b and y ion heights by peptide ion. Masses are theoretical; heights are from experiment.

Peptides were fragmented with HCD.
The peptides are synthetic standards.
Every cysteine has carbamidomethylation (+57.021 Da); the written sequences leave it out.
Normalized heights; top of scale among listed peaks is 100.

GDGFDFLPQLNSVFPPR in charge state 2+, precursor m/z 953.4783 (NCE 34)
173.06, 2 b2; 175.12, 27 y1; 230.08, 4 b3; 272.17, 3 y2
369.22, 13 y3; 492.17, 4 b5; 516.29, 4 y4; 577.82, 3 y10²⁺
639.24, 3 b6; 702.39, 4 y6; 816.44, 5 y7; 929.52, 6 y8
1057.58, 3 y9; 1154.63, 100 y10; 1267.72, 13 y11; 1414.78, 5 y12
1529.81, 5 y13

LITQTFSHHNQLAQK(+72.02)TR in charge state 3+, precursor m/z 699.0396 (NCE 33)
175.12, 6 y1; 227.18, 27 b2; 276.17, 5 y2; 302.67, 1 y4²⁺
328.22, 4 b3; 338.19, 1 y5²⁺; 456.28, 1 b4; 476.28, 8 y3
515.79, 1 y8²⁺; 533.28, 1 b9²⁺; 557.33, 1 b5; 584.32, 14 y9²⁺
590.30, 2 b10²⁺; 604.34, 12 y4; 652.84, 16 y10²⁺; 654.33, 3 b11²⁺
675.38, 29 y5; 696.36, 16 y11²⁺; 746.39, 1 b13²⁺; 769.89, 20 y12²⁺
788.46, 17 y6; 820.42, 48 y13²⁺; 884.45, 10 y14²⁺; 910.48, 1 b15²⁺
916.52, 13 y7; 928.49, 1 b8; 934.97, 100 y15²⁺; 991.51, 8 y16²⁺
1030.56, 31 y8; 1167.62, 30 y9; 1179.59, 1 b10; 1304.68, 7 y10
1391.71, 6 y11; 1538.78, 2 y12; 1639.83, 2 y13

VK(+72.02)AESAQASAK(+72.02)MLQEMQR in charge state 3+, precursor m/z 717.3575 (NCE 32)
175.12, 60 y1; 217.61, 1 y3²⁺; 294.16, 2 b5²⁺; 300.19, 38 b2
303.18, 31 y2; 329.67, 17 b6²⁺; 346.16, 5 y5²⁺; 371.23, 28 b3
393.70, 32 b7²⁺; 402.71, 1 y6²⁺; 429.22, 24 b8²⁺; 434.22, 41 y3
468.23, 4 y7²⁺; 472.74, 5 b9²⁺; 500.27, 22 b4; 508.26, 2 b10²⁺
563.26, 67 y4; 568.28, 12 y8²⁺; 587.30, 16 b5; 603.80, 3 y9²⁺
608.31, 11 b11²⁺; 658.34, 35 b6; 673.83, 3 b12²⁺; 682.84, 1 y11²⁺
691.32, 96 y5; 730.38, 5 b13²⁺; 746.87, 1 y12²⁺; 782.38, 1 y13²⁺
786.40, 33 b7; 794.41, 1 b14²⁺; 804.40, 100 y6; 857.44, 20 b8
858.93, 1 b15²⁺; 935.44, 92 y7; 944.47, 9 b9; 1015.51, 14 b10
1135.56, 40 y8; 1206.60, 21 y9; 1215.62, 5 b11; 1293.63, 16 y10
1346.66, 5 b12; 1364.67, 8 y11; 1492.72, 1 y12

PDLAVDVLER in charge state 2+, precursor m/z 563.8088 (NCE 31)
175.12, 100 y1; 213.09, 53 b2; 316.17, 4 y5²⁺; 326.17, 40 b3
397.21, 17 b4; 516.31, 17 y4; 611.30, 2 b6; 631.34, 9 y5
710.37, 6 b7; 730.41, 18 y6; 801.45, 25 y7; 914.53, 20 y8
1029.56, 22 y9

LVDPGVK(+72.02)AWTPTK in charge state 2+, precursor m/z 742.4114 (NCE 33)
147.11, 41 y1; 213.16, 34 b2; 248.16, 10 y2; 328.19, 23 b3
345.21, 87 y3; 446.26, 36 y4; 452.25, 3 y7²⁺; 482.26, 5 b5
501.78, 2 y8²⁺; 570.31, 7 b10²⁺; 578.82, 100 y10²⁺; 581.33, 6 b6
632.34, 19 y5; 636.34, 5 y11²⁺; 669.36, 1 b12²⁺; 703.38, 46 y6
781.45, 2 b7; 852.48, 4 b8; 903.49, 62 y7; 1002.56, 14 y8
1059.58, 27 y9; 1139.61, 6 b10; 1156.64, 71 y10; 1271.66, 29 y11
1370.73, 2 y12

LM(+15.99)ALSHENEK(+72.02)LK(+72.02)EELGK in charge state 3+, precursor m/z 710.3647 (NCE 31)
147.11, 44 y1; 204.13, 72 y2; 261.13, 36 b2; 288.16, 1 y5²⁺
317.22, 28 y3; 332.16, 37 b3; 335.17, 2 b6²⁺; 388.21, 3 y6²⁺
399.69, 2 b7²⁺; 444.76, 2 y7²⁺; 446.26, 41 y4; 456.72, 6 b8²⁺
521.24, 10 b9²⁺; 544.81, 1 y8²⁺; 575.30, 36 y5; 609.33, 5 y9²⁺
621.30, 14 b10²⁺; 666.36, 9 y10²⁺; 669.34, 1 b6; 775.42, 61 y6
777.90, 1 b12²⁺; 798.38, 13 b7; 799.41, 7 y12²⁺; 842.92, 27 y13²⁺
888.50, 55 y7; 899.47, 9 y14²⁺; 912.42, 7 b8; 934.98, 100 y15²⁺
1008.50, 23 y16²⁺; 1041.47, 15 b9; 1088.62, 10 y8; 1217.66, 7 y9
1241.58, 11 b10; 1331.71, 9 y10; 1354.67, 4 b11; 1460.75, 12 y11

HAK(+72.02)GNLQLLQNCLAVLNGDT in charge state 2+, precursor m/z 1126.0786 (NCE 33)
120.07, 4 y1; 209.10, 24 b2; 235.09, 4 y2; 406.16, 12 y4
409.22, 25 b3; 466.24, 6 b4; 519.24, 13 y5; 580.28, 24 b5
645.35, 7 b11²⁺; 693.37, 40 b6; 821.43, 89 b7; 934.51, 100 b8
1047.59, 86 b9; 1175.65, 44 b10; 1289.70, 25 b11

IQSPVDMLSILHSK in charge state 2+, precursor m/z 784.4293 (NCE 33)
147.11, 50 y1; 234.14, 11 y2; 242.15, 9 b2; 329.18, 21 b3
525.30, 39 b5; 684.40, 100 y6; 797.49, 70 y7; 928.53, 100 y8

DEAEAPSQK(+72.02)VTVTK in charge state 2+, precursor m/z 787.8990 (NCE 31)
147.11, 9 y1; 245.08, 78 b2; 248.16, 16 y2; 316.11, 53 b3
347.23, 5 y3; 438.26, 1 y7²⁺; 445.16, 27 b4; 448.28, 17 y4
516.19, 12 b5; 530.31, 47 y9²⁺; 547.34, 9 y5; 564.26, 1 b10²⁺
565.82, 10 y10²⁺; 613.25, 1 b6; 630.35, 1 y11²⁺; 664.32, 1 b12²⁺
700.28, 1 b7; 747.46, 8 y6; 875.52, 6 y7; 962.55, 9 y8
1028.45, 1 b9; 1059.60, 100 y9; 1127.52, 1 b10; 1130.64, 28 y10
1228.57, 1 b11; 1259.68, 5 y11; 1330.72, 2 y12

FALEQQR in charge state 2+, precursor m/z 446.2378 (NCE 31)
175.12, 21 y1; 219.11, 54 b2; 280.64, 1 y4²⁺; 303.18, 8 y2
332.20, 5 b3; 337.19, 5 y5²⁺; 372.70, 2 y6²⁺; 431.24, 34 y3
461.24, 1 b4; 560.28, 52 y4; 589.30, 1 b5; 673.36, 100 y5
744.40, 48 y6

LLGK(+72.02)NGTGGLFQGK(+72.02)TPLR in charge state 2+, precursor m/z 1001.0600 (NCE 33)
175.12, 33 y1; 227.18, 29 b2; 288.20, 7 y2; 385.26, 74 y3
484.31, 14 b4; 486.30, 44 y4; 598.36, 7 b5; 686.42, 12 y5
743.44, 69 y6; 871.50, 48 y7; 983.55, 6 b10; 1018.57, 68 y8
1131.65, 25 y9; 1188.67, 43 y10; 1245.69, 100 y11; 1346.74, 38 y12
1403.76, 70 y13; 1517.81, 74 y14; 1774.94, 17 y16